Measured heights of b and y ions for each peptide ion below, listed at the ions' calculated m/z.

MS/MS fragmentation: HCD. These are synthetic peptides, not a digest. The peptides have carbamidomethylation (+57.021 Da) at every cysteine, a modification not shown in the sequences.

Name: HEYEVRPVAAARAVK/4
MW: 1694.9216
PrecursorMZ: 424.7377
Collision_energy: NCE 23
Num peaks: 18
147.113 19 y1
246.181 3 y2
267.109 10 b2
308.200 1 y6(2+)
379.912 100 y11(3+)
407.696 8 b6(2+)
430.172 2 b3
441.780 8 y9(2+)
460.577 5 b12(3+)
477.281 24 y13(3+)
484.257 11 b13(3+)
505.756 5 b8(2+)
517.279 68 b14(3+)
520.295 14 y14(3+)
541.275 9 b9(2+)
559.215 21 b4
569.364 1 y11(2+)
633.886 4 y12(2+)

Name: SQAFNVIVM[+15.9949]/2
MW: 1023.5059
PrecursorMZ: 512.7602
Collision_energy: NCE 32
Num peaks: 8
166.053 100 y1
216.098 16 b2
265.122 42 y2
287.135 10 b3
378.206 4 y3
548.246 5 b5
647.315 16 b6
760.399 4 b7

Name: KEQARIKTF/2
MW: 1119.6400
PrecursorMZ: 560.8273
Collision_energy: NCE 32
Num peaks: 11
166.086 15 y1
267.134 34 y2
427.764 50 b7(2+)
478.288 44 b8(2+)
496.780 12 y8(2+)
613.342 11 b5
726.426 22 b6
735.451 25 y6
854.521 40 b7
863.510 93 y7
992.552 100 y8

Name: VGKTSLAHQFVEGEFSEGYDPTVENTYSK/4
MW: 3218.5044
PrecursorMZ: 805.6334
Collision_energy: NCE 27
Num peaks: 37
147.113 8 y1
199.108 8 y3(2+)
234.145 10 y2
285.192 3 b3
397.208 7 y3
461.759 3 b9(2+)
471.232 3 y8(2+)
495.256 3 b14(3+)
498.256 6 y4
519.759 100 y9(2+)
535.293 6 b10(2+)
573.290 5 b16(3+)
577.272 14 y10(2+)
584.827 11 b11(2+)
612.299 11 y5
616.304 2 b17(3+)
635.311 4 b18(3+)
649.349 13 b12(2+)
657.393 3 b7
677.859 11 b13(2+)
687.315 4 y12(2+)
741.341 35 y6
742.381 69 b14(2+)
815.915 43 b15(2+)
840.410 24 y7
859.431 28 b16(2+)
922.510 4 b9
923.952 24 b17(2+)
941.457 24 y8
952.463 53 b18(2+)
1033.995 11 b19(2+)
1038.510 93 y9
1091.508 31 b20(2+)
1153.537 26 y10
1168.647 7 b11
1316.600 5 y11
1373.622 5 y12

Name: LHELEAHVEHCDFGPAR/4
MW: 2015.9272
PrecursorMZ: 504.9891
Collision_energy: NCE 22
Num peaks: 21
251.150 46 b2
343.209 16 y3
399.200 5 b10(3+)
400.230 39 y4
411.682 29 y7(2+)
415.711 18 b7(2+)
452.544 12 b11(3+)
465.879 58 y12(3+)
490.886 89 b12(3+)
539.909 22 b13(3+)
546.588 13 y14(3+)
547.299 42 y5
558.916 20 b14(3+)
589.602 100 y15(3+)
594.267 18 y10(2+)
598.296 26 b10(2+)
622.320 22 b5
635.288 19 y16(3+)
662.326 18 y6
698.315 6 y12(2+)
735.825 14 b12(2+)

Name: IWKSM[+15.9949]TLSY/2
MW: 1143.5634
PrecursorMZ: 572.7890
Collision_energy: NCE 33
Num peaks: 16
182.081 100 y1
269.113 72 y2
300.171 21 b2
382.194 7 b6(2+)
382.197 7 y3
428.266 4 b3
438.736 1 b7(2+)
482.252 1 b8(2+)
515.298 5 b4
630.280 1 y5
662.333 4 b5
763.381 23 b6
845.407 28 y7
876.465 7 b7
963.497 3 b8
1031.487 17 y8

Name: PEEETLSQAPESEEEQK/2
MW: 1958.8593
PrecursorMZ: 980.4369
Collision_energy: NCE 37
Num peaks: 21
147.113 8 y1
227.103 100 b2
275.171 15 y2
356.145 81 b3
404.214 11 y3
485.188 48 b4
533.257 24 y4
586.235 22 b5
662.299 10 y5
699.320 7 b6
749.331 29 y6
786.352 4 b7
878.374 6 y7
914.410 2 b8
975.427 77 y8
985.447 2 b9
1046.464 27 y9
1174.522 2 y10
1261.554 19 y11
1374.638 5 y12
1475.686 4 y13

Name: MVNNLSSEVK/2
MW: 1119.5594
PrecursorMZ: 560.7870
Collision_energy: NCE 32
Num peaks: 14
147.113 24 y1
231.116 28 b2
246.181 20 y2
345.159 7 b3
375.224 4 y3
459.202 3 b4
462.256 24 y4
549.288 53 y5
572.286 4 b5
662.372 20 y6
746.350 2 b7
776.415 24 y7
890.458 100 y8
989.526 18 y9